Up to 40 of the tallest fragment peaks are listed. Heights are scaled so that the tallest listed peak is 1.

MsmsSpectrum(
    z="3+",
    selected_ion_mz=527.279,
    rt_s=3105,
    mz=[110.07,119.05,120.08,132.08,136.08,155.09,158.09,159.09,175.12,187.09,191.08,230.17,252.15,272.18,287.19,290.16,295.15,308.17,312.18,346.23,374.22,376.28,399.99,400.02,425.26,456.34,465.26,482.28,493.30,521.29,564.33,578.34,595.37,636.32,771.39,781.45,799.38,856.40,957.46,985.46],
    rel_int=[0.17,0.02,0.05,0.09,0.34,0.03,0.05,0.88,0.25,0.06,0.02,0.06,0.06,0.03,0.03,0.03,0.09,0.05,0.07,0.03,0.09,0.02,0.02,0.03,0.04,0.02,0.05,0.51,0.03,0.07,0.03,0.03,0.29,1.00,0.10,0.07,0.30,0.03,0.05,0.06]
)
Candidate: [+229.1629]-GSFDYWIGLHR
Match confidence: secure
Other possibilities: none
Mods: a TMT 6/10/11-plex tag on the N-terminus
Formula: C72[13C]4H107N18[15N]O18
Calculated monoisotopic mass: 1578.8146 Da
Cleavages seen: 10 of 10
Neutral mass: 1578.815 Da
Residues whose order the peaks leave open: none
Assigned peaks: 175.12 (y1), 312.18 (y2), 425.26 (y3), 482.28 (y4), 595.37 (y5), 781.45 (y6), 287.19 (b1), 374.22 (b2), 521.29 (b3), 636.32 (b4), 799.38 (b5), 985.46 (b6), 158.09 (y1-NH3), 295.15 (y2-NH3), 465.26 (y4-NH3), 578.34 (y5-NH3), 346.23 (a2), 493.30 (a3), 771.39 (a5), 957.46 (a6), 308.17 (GLH internal), 110.07 (imm. H), 120.08 (imm. F), 136.08 (imm. Y), 159.09 (imm. W), 230.17 (intact tag)

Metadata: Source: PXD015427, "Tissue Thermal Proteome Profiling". Taxon: Rattus norvegicus. The sample was digested using trypsin. Peptides were fragmented with HCD and the spectra were recorded on Q Exactive.